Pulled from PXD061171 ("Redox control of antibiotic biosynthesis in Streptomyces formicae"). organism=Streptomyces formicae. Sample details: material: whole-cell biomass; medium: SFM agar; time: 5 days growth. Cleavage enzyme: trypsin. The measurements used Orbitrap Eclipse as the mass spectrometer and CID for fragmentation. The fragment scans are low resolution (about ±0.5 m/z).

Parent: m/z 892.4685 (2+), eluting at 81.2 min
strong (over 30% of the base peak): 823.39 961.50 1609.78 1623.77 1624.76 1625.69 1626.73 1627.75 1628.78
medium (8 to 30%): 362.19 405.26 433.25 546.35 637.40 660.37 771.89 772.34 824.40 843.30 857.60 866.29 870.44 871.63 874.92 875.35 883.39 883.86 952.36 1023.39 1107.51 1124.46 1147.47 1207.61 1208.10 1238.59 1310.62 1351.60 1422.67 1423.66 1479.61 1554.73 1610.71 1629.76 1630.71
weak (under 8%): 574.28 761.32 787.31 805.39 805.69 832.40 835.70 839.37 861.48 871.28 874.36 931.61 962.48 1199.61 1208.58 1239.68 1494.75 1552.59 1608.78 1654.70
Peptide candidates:
1. (+304.21)-GALNTAEWYLADR [99%]
Mods: a TMTpro tag on the N-terminus
Precursor error: -0.1 ppm
Explained intensity: 39%
Bond coverage: 11 of 12
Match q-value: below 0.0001
Protein match: Putative membrane protein (KY5_4282c, A0A291QBX6)
Location: 69-81
Species: Streptomyces formicae
Stretches of unproven order: L10-A11
Interpreted peaks: [(1609.78, "b(12)+"), (961.50, "b(7)+"), (823.39, "y(6)+"), (1238.59, "y(10)+"), (1351.60, "y(11)+"), (1147.47, "b(8)+"), (1422.67, "y(12)+"), (1124.46, "y(9)+"), (1310.62, "b(9)+"), (1610.71, "b(12)+ isotope"), (660.37, "b(4)+"), (883.39, "precursor-H2O++"), (1107.51, "y(9)-NH3+"), (405.26, "a(2)+"), (433.25, "b(2)+"), (362.19, "b(1)+"), (1023.39, "y(8)+"), (637.40, "y(5)+"), (546.35, "b(3)+"), (952.36, "y(7)+"), (824.40, "y(6)+ isotope"), (832.40, "b(6)+"), (761.32, "b(5)+"), (1494.75, "b(11)+"), (962.48, "b(7)+ isotope"), (1239.68, "y(10)+ isotope"), (805.39, "y(6)-H2O+")]